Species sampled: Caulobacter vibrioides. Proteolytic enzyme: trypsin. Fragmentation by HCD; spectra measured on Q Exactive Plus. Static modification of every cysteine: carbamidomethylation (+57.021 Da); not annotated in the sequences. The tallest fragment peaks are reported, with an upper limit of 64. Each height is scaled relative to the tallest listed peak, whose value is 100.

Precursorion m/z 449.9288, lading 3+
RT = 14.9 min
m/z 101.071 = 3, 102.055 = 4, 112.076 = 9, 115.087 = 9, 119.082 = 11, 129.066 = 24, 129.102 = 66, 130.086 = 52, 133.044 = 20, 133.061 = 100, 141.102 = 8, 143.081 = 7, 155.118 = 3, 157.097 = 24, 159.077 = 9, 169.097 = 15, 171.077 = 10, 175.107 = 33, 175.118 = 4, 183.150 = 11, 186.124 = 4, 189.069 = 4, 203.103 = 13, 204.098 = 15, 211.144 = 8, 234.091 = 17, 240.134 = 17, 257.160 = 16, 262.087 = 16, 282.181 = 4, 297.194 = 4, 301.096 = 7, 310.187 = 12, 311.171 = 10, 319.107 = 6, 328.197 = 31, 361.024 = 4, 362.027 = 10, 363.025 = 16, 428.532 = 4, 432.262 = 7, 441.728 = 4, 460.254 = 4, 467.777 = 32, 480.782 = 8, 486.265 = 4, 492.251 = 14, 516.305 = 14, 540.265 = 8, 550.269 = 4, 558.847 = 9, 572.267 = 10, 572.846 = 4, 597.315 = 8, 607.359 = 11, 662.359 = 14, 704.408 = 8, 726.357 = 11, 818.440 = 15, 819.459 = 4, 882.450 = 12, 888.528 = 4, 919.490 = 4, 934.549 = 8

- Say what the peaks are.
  {"101.071": "a2", "129.066": "b2", "133.061": "y2", "204.098": "y3", "240.134": "b3-NH3", "257.160": "b3", "282.181": "int(APL)", "297.194": "int(KAP)", "310.187": "b4-H2O", "311.171": "b4-NH3", "328.197": "b4", "432.262": "b10^2", "467.777": "b11^2", "516.305": "b12^2", "572.846": "b13^2", "607.359": "b7-NH3", "704.408": "b8-NH3", "934.549": "b11"}

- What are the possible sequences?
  {"AGKAPAKPAAAPLAGG": "confident, 99%"}